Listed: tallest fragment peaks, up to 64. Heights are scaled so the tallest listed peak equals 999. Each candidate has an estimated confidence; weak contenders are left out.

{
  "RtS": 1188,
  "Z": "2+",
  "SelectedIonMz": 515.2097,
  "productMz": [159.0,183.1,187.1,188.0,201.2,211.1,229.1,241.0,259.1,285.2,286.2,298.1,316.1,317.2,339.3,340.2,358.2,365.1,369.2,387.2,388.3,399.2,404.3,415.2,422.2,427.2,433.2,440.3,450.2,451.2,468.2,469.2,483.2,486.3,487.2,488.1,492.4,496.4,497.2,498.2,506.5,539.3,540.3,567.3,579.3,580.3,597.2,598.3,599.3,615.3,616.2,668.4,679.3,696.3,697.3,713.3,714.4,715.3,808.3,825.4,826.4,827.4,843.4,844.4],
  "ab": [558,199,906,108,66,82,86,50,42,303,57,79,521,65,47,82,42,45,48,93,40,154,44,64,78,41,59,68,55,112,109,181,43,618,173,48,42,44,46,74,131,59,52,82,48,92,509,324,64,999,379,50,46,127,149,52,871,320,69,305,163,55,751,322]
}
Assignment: GEEVESNHE - 0.99
Mods: none | Calculated monoisotopic mass: 1028.4047 Da | Mass error: +0.2 ppm | Bond coverage: 6 of 8 | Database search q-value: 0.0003 | Observed mass: 1028.405 Da | Order not fixed by the main ion series: G1-E2, H8-E9
Fragment ions: 159.0 (a2) | 187.1 (b2) | 285.2 (y2) | 298.1 (b3-H2O) | 316.1 (b3) | 399.2 (y3) | 415.2 (b4) | 422.2 (y7++) | 468.2 (y4-H2O) | 469.2 (y4-NH3) | 486.3 (y4) | 487.2 (y4 isotope) | 506.5 (precursor-H2O++) | 615.3 (y5) | 616.2 (y5 isotope) | 696.3 (y6-H2O) | 697.3 (y6-NH3) | 714.4 (y6) | 715.3 (y6 isotope) | 843.4 (y7) | 844.4 (y7 isotope)

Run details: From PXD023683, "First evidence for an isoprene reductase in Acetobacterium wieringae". Experimental condition: organism: enrichment culture (Acetobacterium wieringae and Comamonas sp.); material: cells; medium: H2/bicarbonate minimal medium; treatment: isoprene; time: 10 days. Proteins were proteolysed with trypsin. The mass spectrometer used was Orbitrap Fusion Lumos, with HCD as the fragmentation method. The fragment scans are low resolution (about ±0.5 m/z).